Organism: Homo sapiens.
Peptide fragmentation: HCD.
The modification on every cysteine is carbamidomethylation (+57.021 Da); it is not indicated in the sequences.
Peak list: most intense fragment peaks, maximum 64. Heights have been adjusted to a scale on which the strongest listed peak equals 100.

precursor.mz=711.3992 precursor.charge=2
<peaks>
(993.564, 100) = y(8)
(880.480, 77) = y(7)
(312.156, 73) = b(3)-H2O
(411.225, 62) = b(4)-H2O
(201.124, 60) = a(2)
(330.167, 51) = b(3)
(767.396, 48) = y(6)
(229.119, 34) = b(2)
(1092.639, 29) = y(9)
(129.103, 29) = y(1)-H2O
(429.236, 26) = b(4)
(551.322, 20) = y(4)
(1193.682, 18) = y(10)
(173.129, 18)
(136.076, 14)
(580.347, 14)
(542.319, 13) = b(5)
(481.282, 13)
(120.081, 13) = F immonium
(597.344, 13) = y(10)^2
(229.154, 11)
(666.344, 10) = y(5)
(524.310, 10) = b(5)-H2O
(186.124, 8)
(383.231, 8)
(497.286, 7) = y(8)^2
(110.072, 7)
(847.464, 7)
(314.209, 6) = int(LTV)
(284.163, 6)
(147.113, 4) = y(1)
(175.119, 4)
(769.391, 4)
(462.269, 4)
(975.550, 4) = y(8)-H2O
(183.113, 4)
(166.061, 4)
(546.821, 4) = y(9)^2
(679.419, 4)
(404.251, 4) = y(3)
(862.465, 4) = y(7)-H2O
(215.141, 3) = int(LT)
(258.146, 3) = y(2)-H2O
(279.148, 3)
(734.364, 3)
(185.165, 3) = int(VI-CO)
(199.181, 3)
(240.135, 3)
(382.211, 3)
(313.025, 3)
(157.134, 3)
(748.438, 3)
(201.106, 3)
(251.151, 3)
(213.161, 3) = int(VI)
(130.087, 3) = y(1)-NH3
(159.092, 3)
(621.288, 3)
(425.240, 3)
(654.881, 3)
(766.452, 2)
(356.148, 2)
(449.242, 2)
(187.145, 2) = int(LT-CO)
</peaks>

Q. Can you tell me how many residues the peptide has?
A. Number of residues: 12.

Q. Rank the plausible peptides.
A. DLTVIITDFKEK (confidence 0.99)

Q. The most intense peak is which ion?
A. m/z 993.564: y(8), the last 8 residues (IITDFKEK), charge 1+.

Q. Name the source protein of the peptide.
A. YY1-associated factor 2 (YAF2, Q8IY57), residues 122 to 133.